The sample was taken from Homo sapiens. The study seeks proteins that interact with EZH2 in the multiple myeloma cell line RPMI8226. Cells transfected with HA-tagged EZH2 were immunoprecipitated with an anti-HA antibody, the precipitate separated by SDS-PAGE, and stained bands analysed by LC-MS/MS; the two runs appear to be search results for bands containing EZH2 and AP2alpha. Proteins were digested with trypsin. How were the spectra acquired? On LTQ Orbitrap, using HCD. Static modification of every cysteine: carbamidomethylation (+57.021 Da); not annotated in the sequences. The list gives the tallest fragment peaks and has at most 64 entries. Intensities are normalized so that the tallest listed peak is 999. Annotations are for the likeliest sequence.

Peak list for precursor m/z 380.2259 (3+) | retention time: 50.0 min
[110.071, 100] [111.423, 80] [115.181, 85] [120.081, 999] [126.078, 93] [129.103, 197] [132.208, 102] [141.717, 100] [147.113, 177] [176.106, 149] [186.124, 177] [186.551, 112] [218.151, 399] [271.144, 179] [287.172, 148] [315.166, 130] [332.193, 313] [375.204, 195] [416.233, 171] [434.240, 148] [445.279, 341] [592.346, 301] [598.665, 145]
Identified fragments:
147.11  y1 +K
218.15  y2 +A
332.19  y3 +N
445.28  y4 +L
592.35  y5 +F
186.12  b2 +GK
287.17  b3 +T
434.24  b4 +F
129.10  y1-H2O
315.17  y3-NH3
416.23  b4-H2O
375.20  int. FLN
120.08  immonium F
Possible identities:
1. GKTFIFLNAK (0.99)
PTMs: none | Calculated monoisotopic mass: 1137.6546 Da | Precursor error: +1.1 ppm | Bond coverage: 8 of 9 | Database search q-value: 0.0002 | Protein match: Nibrin (NBN, O60934) | Protein's organism: Homo sapiens